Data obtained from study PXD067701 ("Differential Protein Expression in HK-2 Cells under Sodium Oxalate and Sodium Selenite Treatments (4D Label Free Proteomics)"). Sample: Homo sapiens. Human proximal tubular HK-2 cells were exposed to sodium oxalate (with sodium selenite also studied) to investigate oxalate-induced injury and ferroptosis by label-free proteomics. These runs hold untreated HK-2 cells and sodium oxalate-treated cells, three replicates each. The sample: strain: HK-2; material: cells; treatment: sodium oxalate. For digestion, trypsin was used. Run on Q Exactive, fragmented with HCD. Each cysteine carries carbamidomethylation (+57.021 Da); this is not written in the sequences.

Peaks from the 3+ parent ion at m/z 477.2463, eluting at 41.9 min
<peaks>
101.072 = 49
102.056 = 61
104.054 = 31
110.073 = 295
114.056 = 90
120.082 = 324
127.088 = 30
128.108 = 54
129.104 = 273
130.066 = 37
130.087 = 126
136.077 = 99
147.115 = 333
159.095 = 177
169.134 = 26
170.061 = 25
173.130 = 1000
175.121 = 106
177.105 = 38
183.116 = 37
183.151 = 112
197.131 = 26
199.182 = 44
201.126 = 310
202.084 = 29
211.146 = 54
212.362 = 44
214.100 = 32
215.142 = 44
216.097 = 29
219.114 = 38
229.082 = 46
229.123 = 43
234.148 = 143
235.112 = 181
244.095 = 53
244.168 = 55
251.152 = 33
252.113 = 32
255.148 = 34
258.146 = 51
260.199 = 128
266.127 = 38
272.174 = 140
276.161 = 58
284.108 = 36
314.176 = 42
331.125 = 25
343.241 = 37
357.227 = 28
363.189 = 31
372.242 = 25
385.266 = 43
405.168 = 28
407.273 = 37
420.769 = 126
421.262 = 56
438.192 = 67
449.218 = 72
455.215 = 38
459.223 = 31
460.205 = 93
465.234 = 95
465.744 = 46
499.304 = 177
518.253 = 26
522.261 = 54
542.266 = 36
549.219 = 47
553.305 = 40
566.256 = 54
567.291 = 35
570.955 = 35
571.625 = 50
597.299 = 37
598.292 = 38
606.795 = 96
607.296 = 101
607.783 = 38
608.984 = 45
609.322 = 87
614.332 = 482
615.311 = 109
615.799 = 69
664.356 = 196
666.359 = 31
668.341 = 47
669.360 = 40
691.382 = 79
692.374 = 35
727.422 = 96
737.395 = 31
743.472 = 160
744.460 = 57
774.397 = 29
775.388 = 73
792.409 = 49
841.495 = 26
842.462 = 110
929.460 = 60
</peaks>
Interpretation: SIWNHQPCFLK - 0.99
Mods: only the fixed ones | Monoisotopic mass: 1428.6972 Da | Bonds covered: 9 of 10 | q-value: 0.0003 | Protein's organism: Homo sapiens | Measured neutral mass: 1428.717 Da
Matched peaks:
  147.115 y1 +K
  260.199 y2 +L
  407.273 y3 +F
  567.291 y4 +C
  664.356 y5 +P
  792.409 y6 +Q
  929.460 y7 +H
  465.234 y7++
  522.261 y8++ +N
  615.311 y9++ +W
  201.126 b2 +SI
  129.104 y1-H2O
  130.087 y1-NH3
  775.388 y6-NH3
  606.795 y9-NH3++
  183.116 b2-H2O
  173.130 a2
  438.192 internal-WNH
  101.072 immonium Q
  110.073 immonium H
  120.082 immonium F
  159.095 immonium W
  607.296 y9-NH3++ M+1